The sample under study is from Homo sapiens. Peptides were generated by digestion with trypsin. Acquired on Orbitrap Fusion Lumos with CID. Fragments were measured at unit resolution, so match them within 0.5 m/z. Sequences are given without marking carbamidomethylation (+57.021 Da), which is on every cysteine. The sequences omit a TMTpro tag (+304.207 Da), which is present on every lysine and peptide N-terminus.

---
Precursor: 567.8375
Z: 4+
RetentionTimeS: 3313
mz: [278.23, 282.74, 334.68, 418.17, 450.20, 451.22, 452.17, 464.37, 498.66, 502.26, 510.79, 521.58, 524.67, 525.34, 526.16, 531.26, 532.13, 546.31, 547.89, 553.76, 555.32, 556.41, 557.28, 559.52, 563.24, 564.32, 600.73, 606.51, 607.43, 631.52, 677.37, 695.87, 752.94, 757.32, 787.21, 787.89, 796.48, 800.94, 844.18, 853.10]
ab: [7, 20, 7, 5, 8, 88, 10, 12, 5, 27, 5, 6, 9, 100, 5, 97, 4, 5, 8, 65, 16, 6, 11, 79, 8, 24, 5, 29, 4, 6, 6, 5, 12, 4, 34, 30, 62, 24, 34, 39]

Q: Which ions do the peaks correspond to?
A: 451.22 -> y1 +K, 564.32 -> y2 +L, 282.74 -> y2(2+), 677.37 -> y3 +I, 757.32 -> y10(2+), 800.94 -> y11(2+) +S, 418.17 -> b1 +L, 555.32 -> b2 +H, 278.23 -> b2(2+), 334.68 -> b3(2+) +I, 631.52 -> b8(2+), 695.87 -> b9(2+) +E, 464.37 -> b9(3+), 752.94 -> b10(2+) +N, 502.26 -> b10(3+), 796.48 -> b11(2+) +S, 531.26 -> b11(3+), 853.10 -> b12(2+) +I, 546.31 -> y2-H2O, 553.76 -> b7-H2O(2+), 452.17 -> y1 iso1, 556.41 -> b2 iso1

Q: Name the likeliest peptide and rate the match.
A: LHISQLQHENSILK (confidence 99%)

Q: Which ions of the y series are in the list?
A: y1, y2, y3, y10 and y11.

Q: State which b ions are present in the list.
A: b1, b2, b3, b8, b9, b10, b11 and b12.